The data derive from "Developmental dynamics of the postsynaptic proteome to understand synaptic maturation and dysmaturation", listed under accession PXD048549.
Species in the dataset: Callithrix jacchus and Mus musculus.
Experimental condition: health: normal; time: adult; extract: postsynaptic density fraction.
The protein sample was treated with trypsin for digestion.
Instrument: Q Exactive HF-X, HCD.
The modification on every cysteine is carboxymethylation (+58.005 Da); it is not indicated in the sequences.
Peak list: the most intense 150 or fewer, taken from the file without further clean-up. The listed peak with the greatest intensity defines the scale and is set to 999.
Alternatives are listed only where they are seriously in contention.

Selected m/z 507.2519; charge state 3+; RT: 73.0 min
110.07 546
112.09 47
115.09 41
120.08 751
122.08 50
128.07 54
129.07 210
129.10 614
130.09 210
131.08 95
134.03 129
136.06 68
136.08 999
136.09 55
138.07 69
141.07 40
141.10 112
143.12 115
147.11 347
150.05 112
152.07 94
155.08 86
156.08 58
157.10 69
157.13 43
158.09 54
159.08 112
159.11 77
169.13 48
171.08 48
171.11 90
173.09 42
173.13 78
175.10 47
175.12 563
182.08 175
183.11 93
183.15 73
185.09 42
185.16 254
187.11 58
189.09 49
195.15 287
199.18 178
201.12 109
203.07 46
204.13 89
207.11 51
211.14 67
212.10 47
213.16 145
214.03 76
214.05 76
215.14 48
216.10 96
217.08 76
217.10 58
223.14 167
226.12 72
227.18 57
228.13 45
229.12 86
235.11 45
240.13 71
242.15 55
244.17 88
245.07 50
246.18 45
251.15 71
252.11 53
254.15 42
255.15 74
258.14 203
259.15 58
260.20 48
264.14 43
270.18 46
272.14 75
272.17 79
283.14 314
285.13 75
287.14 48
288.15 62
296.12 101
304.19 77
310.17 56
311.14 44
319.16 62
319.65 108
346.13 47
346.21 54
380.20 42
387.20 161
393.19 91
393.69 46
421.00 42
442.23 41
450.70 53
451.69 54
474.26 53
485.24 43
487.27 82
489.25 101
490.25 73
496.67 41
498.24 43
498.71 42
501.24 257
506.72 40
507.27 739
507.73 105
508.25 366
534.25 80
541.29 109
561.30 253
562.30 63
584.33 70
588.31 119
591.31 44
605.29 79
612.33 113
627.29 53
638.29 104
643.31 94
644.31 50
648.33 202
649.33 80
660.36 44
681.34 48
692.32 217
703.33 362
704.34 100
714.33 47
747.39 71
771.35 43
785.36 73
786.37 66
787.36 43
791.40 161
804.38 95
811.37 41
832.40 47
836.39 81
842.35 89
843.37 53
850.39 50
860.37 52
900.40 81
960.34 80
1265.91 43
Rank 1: MRPGVACSVSQAQK (0.90)
Chemical formula: C61H106N20O21S2 | Mass error: +3.7 ppm | Intensity explained: 17% | Measured neutral mass: 1518.734 Da | Residues whose order the peaks leave open: M1-R2, P3-G4, A12-Q13
Fragment annotation: 147.11 -> y1, 346.21 -> y3, 474.26 -> y4, 561.30 -> y5, 660.36 -> y6, 747.39 -> y7, 288.15 -> b2, 442.23 -> b4, 541.29 -> b5, 612.33 -> b6, 860.37 -> b8, 129.10 -> y1-H2O, 130.09 -> y1-NH3, 258.14 -> y2-NH3, 229.12 -> y4-NH3++, 136.06 -> b2-NH3++, 842.35 -> b8-H2O, 584.33 -> a6, 501.24 -> p-H2O+++, 112.09 -> imm(R-NH3), 259.15 -> y2-NH3 M+1, 562.30 -> y5 M+1